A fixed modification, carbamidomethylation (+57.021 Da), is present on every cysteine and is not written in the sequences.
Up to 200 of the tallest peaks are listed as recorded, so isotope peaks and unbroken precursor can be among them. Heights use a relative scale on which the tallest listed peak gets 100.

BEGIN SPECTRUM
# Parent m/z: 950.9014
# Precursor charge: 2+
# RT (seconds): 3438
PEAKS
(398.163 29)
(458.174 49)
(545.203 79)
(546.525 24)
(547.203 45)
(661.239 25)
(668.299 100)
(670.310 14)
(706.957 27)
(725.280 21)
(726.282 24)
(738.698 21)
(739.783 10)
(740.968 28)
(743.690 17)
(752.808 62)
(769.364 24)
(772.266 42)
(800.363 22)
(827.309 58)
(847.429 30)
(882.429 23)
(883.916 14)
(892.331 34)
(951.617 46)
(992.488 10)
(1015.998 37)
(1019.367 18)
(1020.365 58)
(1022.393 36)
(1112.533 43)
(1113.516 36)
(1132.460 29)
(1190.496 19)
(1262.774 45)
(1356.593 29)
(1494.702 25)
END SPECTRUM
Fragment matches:
668.299: y5
882.429: y7 +IT
1112.533: y9 +TE
1356.593: y11 +DE
398.163: b3 +SFY
545.203: b4 +M[Oxidation]
1019.367: b8
1132.460: b9 +I
725.280: b6-CH4SO
458.174: int FYM[Oxidation]
Candidate: SFYM[Oxidation]DETEITNSEYR
How sure: probable, 90%
Other possibilities: nothing close
Modifications: oxidation on M4 | Elemental formula: C81H117N19O32S | Calculated monoisotopic mass: 1899.7833 Da | Error: +2.6 ppm | Bond coverage: 6 of 14 | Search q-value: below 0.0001 | Species: Flavobacterium johnsoniae | Order taken from the database: S1-Y3, D5-E6, T7-E8, N11-R15

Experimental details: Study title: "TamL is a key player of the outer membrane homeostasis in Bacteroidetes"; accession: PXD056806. The sample derives from Flavobacterium johnsoniae. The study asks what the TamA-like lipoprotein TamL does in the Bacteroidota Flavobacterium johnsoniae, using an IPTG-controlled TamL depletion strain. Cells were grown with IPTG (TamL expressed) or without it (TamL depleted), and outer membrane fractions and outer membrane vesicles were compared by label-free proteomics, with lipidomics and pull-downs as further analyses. Sample details: medium: CYE medium. Protein digestion was performed with trypsin. Measured on timsTOF Pro.